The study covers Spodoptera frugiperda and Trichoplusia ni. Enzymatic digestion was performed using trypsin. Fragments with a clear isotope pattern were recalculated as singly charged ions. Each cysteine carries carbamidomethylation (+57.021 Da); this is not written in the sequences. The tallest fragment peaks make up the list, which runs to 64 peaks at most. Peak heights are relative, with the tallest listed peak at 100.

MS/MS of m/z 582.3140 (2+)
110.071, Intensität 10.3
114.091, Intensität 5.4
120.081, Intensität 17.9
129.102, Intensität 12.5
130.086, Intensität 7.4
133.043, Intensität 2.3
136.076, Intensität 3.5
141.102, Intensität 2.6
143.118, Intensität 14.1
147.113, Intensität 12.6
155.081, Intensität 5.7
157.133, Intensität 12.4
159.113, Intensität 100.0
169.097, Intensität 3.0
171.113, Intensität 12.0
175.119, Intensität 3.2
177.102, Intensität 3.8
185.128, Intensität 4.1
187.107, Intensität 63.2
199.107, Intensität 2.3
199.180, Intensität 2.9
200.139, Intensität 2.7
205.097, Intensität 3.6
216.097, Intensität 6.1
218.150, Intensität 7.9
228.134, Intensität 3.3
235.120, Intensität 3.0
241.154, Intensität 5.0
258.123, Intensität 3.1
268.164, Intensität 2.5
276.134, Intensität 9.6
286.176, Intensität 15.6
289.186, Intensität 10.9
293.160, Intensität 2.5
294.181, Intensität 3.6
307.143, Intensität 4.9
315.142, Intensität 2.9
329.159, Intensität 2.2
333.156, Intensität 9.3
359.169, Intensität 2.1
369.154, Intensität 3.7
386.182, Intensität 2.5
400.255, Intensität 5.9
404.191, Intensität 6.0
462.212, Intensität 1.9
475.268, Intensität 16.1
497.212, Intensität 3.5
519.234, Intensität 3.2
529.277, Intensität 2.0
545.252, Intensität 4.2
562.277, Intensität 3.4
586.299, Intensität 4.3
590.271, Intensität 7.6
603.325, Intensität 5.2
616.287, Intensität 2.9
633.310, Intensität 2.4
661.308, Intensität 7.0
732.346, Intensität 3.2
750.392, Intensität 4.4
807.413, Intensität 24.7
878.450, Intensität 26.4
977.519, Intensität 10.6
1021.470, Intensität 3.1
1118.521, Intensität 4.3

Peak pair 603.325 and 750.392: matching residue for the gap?
For a gap of 147.067, the match is phenylalanine (F), with residue mass 147.068.

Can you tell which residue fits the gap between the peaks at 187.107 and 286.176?
The distance between the peaks is 99.069, which fits the residue mass of valine (V), 99.068.

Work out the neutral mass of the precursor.
1162.613 Da, the result of (m/z minus 1.00728) times 2.

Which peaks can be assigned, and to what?
ion	m/z
y1 +K	147.113
y2 +A	218.150
y3 +A	289.186
y4 +W	475.268
y5 +Q	603.325
y6 +F	750.392
y7 +G	807.413
y8 +A	878.450
y9 +V	977.519
b2 +SV	187.107
b3 +V	286.176
y1-H2O	129.102
y1-NH3	130.086
y2-H2O	200.139
y5-NH3	586.299
b2-H2O	169.097
b3-H2O	268.164
a2	159.113
internal VA-CO	143.118
internal VA	171.113
internal GF-CO	177.102
internal GF	205.097
internal VAG	228.134
internal WA	258.123
internal FQ	276.134
internal QW	315.142
internal WAA	329.159
internal GFQ	333.156
internal QWA	386.182
internal AGFQ	404.191
internal FQW	462.212
internal GFQW	519.234
imm(F)	120.081

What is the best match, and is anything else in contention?
1) SVVAGFQWAAK | 99%

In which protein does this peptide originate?
Translation elongation factor 2 (LOC118265757, A0A9R0CZA2, Spodoptera frugiperda), residues 664 to 674 (not unique: other genes encoding it, 3).

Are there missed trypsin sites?
None.

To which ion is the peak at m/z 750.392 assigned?
The peak at m/z 750.392 belongs to y6, i.e. the last 6 residues (FQWAAK), charge 1+.